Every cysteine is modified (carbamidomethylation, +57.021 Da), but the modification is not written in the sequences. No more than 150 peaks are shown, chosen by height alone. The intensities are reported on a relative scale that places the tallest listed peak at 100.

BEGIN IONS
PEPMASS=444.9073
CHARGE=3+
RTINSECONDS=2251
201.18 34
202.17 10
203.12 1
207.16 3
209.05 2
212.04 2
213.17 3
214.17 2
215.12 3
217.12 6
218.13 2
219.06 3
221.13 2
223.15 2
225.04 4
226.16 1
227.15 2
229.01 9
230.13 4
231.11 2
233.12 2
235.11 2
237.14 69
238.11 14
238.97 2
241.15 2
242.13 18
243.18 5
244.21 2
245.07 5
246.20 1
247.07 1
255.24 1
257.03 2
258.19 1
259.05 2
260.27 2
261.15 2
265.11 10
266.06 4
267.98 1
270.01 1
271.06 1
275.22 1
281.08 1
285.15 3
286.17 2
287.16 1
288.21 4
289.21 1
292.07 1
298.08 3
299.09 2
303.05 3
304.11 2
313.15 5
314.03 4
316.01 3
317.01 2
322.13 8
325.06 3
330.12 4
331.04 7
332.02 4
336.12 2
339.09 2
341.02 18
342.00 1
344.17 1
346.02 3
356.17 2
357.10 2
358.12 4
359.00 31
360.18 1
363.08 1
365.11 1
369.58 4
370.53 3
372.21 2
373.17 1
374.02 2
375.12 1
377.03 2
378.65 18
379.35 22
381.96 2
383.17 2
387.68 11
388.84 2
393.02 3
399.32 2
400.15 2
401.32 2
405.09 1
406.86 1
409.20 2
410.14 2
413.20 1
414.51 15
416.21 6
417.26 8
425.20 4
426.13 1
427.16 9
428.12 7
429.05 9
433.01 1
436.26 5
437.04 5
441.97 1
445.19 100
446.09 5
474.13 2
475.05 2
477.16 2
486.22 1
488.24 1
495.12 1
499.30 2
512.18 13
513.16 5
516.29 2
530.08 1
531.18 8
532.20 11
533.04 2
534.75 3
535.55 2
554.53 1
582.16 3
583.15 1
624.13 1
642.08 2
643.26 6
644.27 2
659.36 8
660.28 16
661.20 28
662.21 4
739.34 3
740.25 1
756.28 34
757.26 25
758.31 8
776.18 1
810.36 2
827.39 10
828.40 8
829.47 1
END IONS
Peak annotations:
ion	m/z
y2 +IR	288.21
y3 +H	425.20
y4 +S	512.18
y5 +F	659.36
y6 +P	756.28
y6++	378.65
y7 +A	827.39
y7++	414.51
b2 +TY	265.11
b3 +A	336.12
b4 +G	393.02
a2	237.14
y3 13C	426.13
y4 13C	513.16
Interpretation: TYAGIAPFSHIR
Confidence: confident
Modified residues: none; Chemical formula: C62H93N17O16; Theoretical neutral mass: 1331.6986 Da; Explained intensity: 22%; Cleavages seen: 9 of 11; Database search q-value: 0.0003; Neutral mass: 1331.700 Da; Order not fixed by the main ion series: T1-Y2, I11-R12

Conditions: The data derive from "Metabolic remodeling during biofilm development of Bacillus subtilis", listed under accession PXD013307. The sample is from Bacillus subtilis subsp. subtilis NCIB 3610 = ATCC 6051 = DSM 10. Sample details: strain: NCIB 3610; material: pellicle biofilm cells; time: 32 h. The peptides come from proteins digested with trypsin. Fragmentation type: HCD. Fragments were measured at unit resolution, so match them within 0.5 m/z.